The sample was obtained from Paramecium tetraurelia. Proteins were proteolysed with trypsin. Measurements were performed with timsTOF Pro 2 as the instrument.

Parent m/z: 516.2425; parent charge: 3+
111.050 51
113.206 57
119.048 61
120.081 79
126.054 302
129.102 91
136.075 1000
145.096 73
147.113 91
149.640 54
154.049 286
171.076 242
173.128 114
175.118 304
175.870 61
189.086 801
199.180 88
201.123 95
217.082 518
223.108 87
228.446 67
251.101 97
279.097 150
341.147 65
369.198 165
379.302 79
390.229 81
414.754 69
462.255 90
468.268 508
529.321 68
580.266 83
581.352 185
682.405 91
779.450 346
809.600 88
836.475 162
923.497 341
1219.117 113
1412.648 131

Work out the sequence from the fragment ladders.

The neutral mass is 1545.706 Da for the 3+ precursor at m/z 516.2425.

In the y series, reading runs from the C-terminus and begins at water plus a proton (19.018):
y1 175.118: +156.100 = R
y2 369.198: +194.080 = H(+57.02)
y3 468.268: +99.070 = V
y4 581.352: +113.084 = L/I
y5 682.405: +101.053 = T
y6 779.450: +97.045 = P
y7 836.475: +57.025 = G
y8 923.497: +87.022 = S
MH+ - last y ion: 623.22 = an unread stretch

These steps get as far as [gap 623.22]SGPTLVH(+57.02)R, leaving the gaps open. L stands for leucine or isoleucine, which have the same mass.

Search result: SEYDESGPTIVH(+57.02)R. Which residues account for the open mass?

- SEYDE: calculated 623.207, observed 623.22
Peptide mass: 1545.706 Da (calculated).

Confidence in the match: high, 90%
Labelled peaks: 136.075 immonium Y, 175.118 y1, 189.086 a2, 217.082 b2, 251.101 int. YD-CO, 279.097 int. YD, 369.198 y2, 390.229 y6^2+, 462.255 y8^2+, 468.268 y3, 581.352 y4, 682.405 y5, 779.450 y6, 836.475 y7, 923.497 y8